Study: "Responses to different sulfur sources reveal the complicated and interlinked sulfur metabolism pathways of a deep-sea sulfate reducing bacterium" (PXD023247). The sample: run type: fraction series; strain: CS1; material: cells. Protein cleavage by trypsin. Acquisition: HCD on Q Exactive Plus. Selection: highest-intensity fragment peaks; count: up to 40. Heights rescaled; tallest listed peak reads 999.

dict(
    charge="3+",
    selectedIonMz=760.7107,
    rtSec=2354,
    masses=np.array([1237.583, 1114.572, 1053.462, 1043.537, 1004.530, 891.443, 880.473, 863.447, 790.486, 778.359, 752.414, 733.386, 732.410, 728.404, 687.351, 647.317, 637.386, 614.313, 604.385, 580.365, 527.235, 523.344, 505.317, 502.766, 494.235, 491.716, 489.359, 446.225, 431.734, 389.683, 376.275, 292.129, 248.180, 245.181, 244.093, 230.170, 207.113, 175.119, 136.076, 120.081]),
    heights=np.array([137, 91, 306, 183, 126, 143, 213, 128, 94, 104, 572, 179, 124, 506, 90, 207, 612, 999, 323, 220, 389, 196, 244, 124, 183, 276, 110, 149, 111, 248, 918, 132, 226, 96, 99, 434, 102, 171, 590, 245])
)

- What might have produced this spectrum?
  {"VGHEAPDFEALAYQDGGFK(+229.16)": "almost certain"}

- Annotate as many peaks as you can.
  376.275 (y1), 523.344 (y2), 580.365 (y3), 637.386 (y4), 752.414 (y5), 880.473 (y6), 1043.537 (y7), 1114.572 (y8), 494.235 (b5), 491.716 (b9 2+), 1053.462 (b10), 527.235 (b10 2+), 1237.583 (b12), 863.447 (y6-NH3), 431.734 (y6-H2O 2+), 244.093 (int. QD), 292.129 (int. YQ), 120.081 (imm. F), 136.076 (imm. Y), 230.170 (tag ion)

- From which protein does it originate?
  Alkyl hydroperoxide reductase C (E8L03_16885, A0ABX6NP67), residues 23 to 41; the same sequence is also encoded elsewhere (other genes: 1).

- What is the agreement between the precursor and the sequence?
  The theoretical value, m/z 760.7093, yields a relative error of +1.8 ppm.